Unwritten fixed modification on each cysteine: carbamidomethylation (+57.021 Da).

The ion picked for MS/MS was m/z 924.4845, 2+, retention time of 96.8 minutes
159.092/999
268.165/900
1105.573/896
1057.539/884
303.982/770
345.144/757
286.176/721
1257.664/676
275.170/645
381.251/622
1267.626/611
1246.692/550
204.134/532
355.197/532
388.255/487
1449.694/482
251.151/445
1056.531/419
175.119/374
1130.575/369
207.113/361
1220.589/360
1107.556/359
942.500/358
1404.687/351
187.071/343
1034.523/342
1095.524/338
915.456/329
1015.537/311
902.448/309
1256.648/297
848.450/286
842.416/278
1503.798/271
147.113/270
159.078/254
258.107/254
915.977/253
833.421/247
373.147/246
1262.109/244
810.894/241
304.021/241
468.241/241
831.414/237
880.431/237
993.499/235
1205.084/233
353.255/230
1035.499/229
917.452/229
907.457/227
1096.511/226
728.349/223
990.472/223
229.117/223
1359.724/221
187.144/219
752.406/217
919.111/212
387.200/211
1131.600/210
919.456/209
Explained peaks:
y1 +R: 175.119
y3 +PD: 387.200
y7: 831.414
y8 +A: 902.448
y9 +L: 1015.537
y10 +D: 1130.575
y11 +H: 1267.626
b4: 468.241
b7 +LHD: 833.421
y14-NH3²⁺: 810.894
prec-H2O²⁺: 915.456
prec-NH3²⁺: 915.977
What it could be: {"PIQELHDLAEITTPDR": "90%"}
Molecular formula: C80H130N22O28 | Calculated mass: 1846.9425 Da | Error: +6.5 ppm | Matched intensity: 15% | Neutral mass: 1846.954 Da | Specificity: one end was not made by the enzyme

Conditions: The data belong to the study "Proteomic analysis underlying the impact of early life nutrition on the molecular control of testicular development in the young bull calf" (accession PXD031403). Species: Bos taurus. Conditions of this sample: material: testes parenchyma. Cleavage enzyme: trypsin. The fragmentation method was HCD, and the measurements were made on Q Exactive.